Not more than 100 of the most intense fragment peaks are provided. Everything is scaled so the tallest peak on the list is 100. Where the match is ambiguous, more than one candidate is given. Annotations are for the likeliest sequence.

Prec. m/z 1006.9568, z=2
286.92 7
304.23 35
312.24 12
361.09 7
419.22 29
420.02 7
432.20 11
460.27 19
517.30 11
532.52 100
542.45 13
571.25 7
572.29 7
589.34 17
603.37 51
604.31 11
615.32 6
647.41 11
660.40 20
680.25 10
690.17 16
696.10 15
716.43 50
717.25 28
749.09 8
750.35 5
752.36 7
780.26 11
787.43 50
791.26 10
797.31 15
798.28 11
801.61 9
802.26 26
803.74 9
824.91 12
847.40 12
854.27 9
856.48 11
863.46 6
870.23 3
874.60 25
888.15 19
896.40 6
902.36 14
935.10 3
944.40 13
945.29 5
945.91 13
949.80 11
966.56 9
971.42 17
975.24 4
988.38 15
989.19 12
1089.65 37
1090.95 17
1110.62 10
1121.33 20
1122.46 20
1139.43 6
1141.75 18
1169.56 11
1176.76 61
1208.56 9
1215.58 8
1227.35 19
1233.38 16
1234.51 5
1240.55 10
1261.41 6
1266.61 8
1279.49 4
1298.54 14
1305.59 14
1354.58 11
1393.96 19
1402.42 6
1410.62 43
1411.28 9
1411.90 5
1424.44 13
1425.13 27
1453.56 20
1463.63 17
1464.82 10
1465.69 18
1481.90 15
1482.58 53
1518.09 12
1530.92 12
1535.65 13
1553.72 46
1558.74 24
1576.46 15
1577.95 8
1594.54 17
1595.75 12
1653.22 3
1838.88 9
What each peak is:
| m/z | ion |
|---|---|
| 304.23 | y2 |
| 361.09 | b3 |
| 419.22 | y3 |
| 420.02 | y3+i |
| 432.20 | a4 |
| 460.27 | b4 |
| 532.52 | y4 |
| 571.25 | b5-18 |
| 572.29 | b5-17 |
| 589.34 | b5 |
| 603.37 | y5 |
| 604.31 | y5+i |
| 716.43 | y6 |
| 717.25 | y6+i |
| 787.43 | y7 |
| 856.48 | y8-18 |
| 874.60 | y8 |
| 896.40 | a8 |
| 1089.65 | y10 |
| 1139.43 | b10 |
| 1176.76 | y11 |
| 1208.56 | b11-18 |
| 1279.49 | b12-18 |
| 1410.62 | b13 |
| 1463.63 | b14-18 |
| 1464.82 | b14-18+i |
| 1553.72 | y14 |
| 1838.88 | b17 |
Peptide: (cam)-TSDVETM(ox)SSQSALALDER (prob. 75%); alternatively something else (prob. 25%)
Precursor neutral mass: 2011.899 Da

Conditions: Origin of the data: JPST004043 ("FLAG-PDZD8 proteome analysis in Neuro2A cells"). organism=Mus musculus. Sample conditions: strain: Neuro2A; material: anti-FLAG immunoprecipitate from whole cell extract; extract: anti-FLAG affinity purification, SDS-PAGE. Digest: trypsin. The peptides were measured on LTQ Orbitrap. Fragments were measured at unit resolution, so match them within 0.5 m/z.